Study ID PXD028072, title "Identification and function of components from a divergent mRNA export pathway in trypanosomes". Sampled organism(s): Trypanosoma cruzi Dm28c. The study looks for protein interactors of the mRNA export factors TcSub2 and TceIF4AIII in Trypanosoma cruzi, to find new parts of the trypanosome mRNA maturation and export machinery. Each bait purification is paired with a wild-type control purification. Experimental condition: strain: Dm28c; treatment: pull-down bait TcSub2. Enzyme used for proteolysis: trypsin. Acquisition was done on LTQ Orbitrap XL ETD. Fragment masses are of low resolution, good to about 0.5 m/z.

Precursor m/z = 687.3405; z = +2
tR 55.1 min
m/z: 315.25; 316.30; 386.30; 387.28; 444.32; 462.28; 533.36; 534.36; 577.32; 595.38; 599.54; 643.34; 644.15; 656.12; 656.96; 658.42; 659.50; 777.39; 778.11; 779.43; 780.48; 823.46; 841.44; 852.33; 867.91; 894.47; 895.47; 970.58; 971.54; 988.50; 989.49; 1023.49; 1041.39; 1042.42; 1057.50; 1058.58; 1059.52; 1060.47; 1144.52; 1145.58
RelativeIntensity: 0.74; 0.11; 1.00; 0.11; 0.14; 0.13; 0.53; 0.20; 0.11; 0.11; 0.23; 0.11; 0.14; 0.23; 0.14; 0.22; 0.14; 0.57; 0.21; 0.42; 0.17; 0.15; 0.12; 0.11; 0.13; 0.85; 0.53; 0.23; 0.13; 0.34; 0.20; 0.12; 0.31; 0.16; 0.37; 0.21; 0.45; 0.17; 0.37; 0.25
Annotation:
315.25: y3
386.30: y4
533.36: y5
779.43: y7
894.47: y8
1057.50: y9
1144.52: y10
595.38: b6
841.44: b8
988.50: b9
1059.52: b10
462.28: b5-H2O
577.32: b6-H2O
823.46: b8-H2O
387.28: y4 iso1
534.36: y5 iso1
780.48: y7 iso1
895.47: y8 iso1
989.49: b9 iso1
1058.58: y9 iso1
1060.47: b10 iso1
1145.58: y10 iso1
Candidate: GTASYDVFFAPAK [0.99]
Chemical formula: C65H92N14O19
Calculated monoisotopic mass: 1372.6663 Da
Precursor mass error: +0.1 ppm
Intensity explained: 69%
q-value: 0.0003
Protein: Uncharacterized protein (TCDM_04899, V5AZU2)
Precursor neutral mass: 1372.666 Da